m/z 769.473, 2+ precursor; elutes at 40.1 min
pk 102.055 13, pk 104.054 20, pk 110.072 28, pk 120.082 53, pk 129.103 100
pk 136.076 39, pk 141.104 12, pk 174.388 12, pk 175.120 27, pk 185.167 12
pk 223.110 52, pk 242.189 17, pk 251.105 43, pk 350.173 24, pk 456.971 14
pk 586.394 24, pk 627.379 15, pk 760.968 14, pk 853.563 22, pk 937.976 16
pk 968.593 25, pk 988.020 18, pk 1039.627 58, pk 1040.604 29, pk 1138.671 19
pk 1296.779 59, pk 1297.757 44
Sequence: KISAVADLLPILER
How sure: 99%
Calculated monoisotopic mass: 1536.9239 Da
Intensity explained: 33%
Bonds covered: 7 of 13
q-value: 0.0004
Fragment ions: 1296.78: y12+; 1039.63: y9+; 175.12: y1+; 968.59: y8+; 853.56: y7+; 1138.67: y10+; 242.19: b2+; 627.38: y5+; 760.97: prec-NH3++; 102.06: immonium E

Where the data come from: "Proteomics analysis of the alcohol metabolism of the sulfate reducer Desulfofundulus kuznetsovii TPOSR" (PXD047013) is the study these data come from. Source species: Desulfofundulus sp. TPOSR. Experimental condition: strain: TPOSR (DSM 110707); genome: GCF_011393055.1; material: cells; treatment: lactate (20 mM) as electron donor; time: mid-exponential phase. Proteins were digested with trypsin. Setup: Orbitrap Exploris 480, HCD.